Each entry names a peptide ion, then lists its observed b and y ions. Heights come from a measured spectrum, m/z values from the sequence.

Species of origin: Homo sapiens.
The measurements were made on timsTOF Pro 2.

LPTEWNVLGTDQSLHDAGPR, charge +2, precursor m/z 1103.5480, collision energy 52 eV
[400.230, 100] <y4>;[765.400, 34] <y7>;[980.491, 41] <y9>
[1010.531, 80] <b9>;[1095.518, 66] <y10>;[1253.587, 63] <y12>
[1366.671, 53] <y13>

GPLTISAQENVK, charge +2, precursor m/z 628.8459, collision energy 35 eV
[360.224, 43] <y3>;[369.213, 47] <b4>;[489.267, 45] <y4>
[617.325, 41] <y5>;[688.362, 39] <y6>;[775.394, 100] <y7>
[888.479, 36] <y8>;[989.526, 35] <y9>

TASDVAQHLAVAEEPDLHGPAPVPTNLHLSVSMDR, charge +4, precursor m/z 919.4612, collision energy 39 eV
[375.151, 70] <b4>;[586.298, 77] <y10^2>;[607.287, 60] <y5>
[694.319, 51] <y6>;[711.847, 84] <b14^2>;[783.409, 87] <y14^2>
[807.403, 55] <y7>;[810.374, 40] <b8>;[867.454, 64] <y16^2>
[895.965, 95] <y17^2>;[923.458, 41] <b9>;[944.462, 53] <y8>
[964.494, 28] <y18^2>;[971.469, 41] <b19^2>;[1164.601, 51] <b12>
[1341.171, 100] <y25^2>;[1422.686, 32] <b14>

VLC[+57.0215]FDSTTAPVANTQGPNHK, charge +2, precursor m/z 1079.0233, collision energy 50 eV
[373.190, 59] <b3>;[552.289, 100] <y5>;[635.286, 49] <b5>
[680.347, 5] <y6>;[722.318, 26] <b6>;[781.395, 80] <y7>
[895.438, 51] <y8>;[995.450, 15] <b9>;[1065.544, 19] <y10>
[1162.596, 37] <y11>;[1233.633, 77] <y12>;[1334.681, 41] <y13>

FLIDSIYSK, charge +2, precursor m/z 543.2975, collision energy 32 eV
[261.160, 37] <b2>;[397.208, 14] <y3>;[510.292, 47] <y4>
[597.324, 31] <y5>;[689.387, 49] <b6>;[712.351, 37] <y6>
[825.435, 100] <y7>;[938.519, 53] <y8>

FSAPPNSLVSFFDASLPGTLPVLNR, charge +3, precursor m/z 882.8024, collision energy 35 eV
[483.790, 100] <y9^2>;[540.332, 58] <y10^2>;[598.367, 51] <y5>
[814.409, 48] <b8>;[869.520, 76] <y8>;[913.478, 47] <b9>
[966.573, 90] <y9>;[1122.605, 69] <y21^2>

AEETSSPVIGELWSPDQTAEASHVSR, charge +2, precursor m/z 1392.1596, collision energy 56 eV
[330.130, 71] <b3>;[585.310, 76] <y5>;[801.362, 84] <b8>
[856.427, 47] <y8>;[957.475, 100] <y9>;[1384.645, 61] <y13>

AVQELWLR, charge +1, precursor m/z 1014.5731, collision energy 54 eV
[428.214, 89] <b4>;[474.282, 64] <y3>;[541.298, 100] <b5>
[587.366, 41] <y4>;[727.377, 95] <b6>;[840.461, 55] <b7>
[844.468, 46] <y6>

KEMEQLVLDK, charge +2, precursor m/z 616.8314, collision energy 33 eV
[375.224, 67] <y3>;[389.185, 75] <b3>;[474.292, 45] <y4>
[518.228, 40] <b4>;[587.376, 77] <y5>;[646.286, 62] <b5>
[715.435, 60] <y6>;[759.371, 54] <b6>;[844.477, 36] <y7>
[858.439, 100] <b7>;[971.523, 46] <b8>;[975.518, 50] <y8>
[1086.550, 39] <b9>;[1104.561, 34] <y9>

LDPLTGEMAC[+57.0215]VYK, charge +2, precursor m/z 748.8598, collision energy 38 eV
[310.176, 24] <y2>;[439.255, 22] <b4>;[540.303, 50] <b5>
[569.275, 42] <y4>;[597.324, 49] <b6>;[640.312, 100] <y5>
[726.367, 32] <b7>;[771.353, 83] <y6>;[900.395, 41] <y7>
[928.444, 58] <b9>;[957.417, 100] <y8>;[1058.464, 57] <y9>
[1088.475, 31] <b10>;[1171.549, 49] <y10>;[1268.601, 65] <y11>

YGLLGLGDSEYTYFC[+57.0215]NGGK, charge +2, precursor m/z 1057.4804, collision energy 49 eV
[334.176, 49] <b3>;[375.199, 30] <y4>;[447.260, 37] <b4>
[504.282, 100] <b5>;[535.229, 27] <y5>;[617.366, 28] <b6>
[682.298, 30] <y6>;[789.414, 27] <b8>;[845.361, 19] <y7>
[876.446, 24] <b9>;[946.409, 48] <y8>;[1005.489, 24] <b10>
[1109.472, 20] <y9>;[1168.552, 33] <b11>;[1238.515, 28] <y10>
[1497.595, 8] <y13>

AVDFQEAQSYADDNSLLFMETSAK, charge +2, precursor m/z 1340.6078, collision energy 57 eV
[406.230, 60] <y4>;[535.272, 66] <y5>;[561.267, 45] <b5>
[666.313, 100] <y6>;[690.309, 79] <b6>;[761.346, 56] <b7>
[813.381, 97] <y7>;[889.405, 23] <b8>;[926.465, 48] <y8>
[976.437, 41] <b9>;[1039.549, 61] <y9>;[1126.581, 43] <y10>
[1139.500, 58] <b10>;[1541.715, 55] <y14>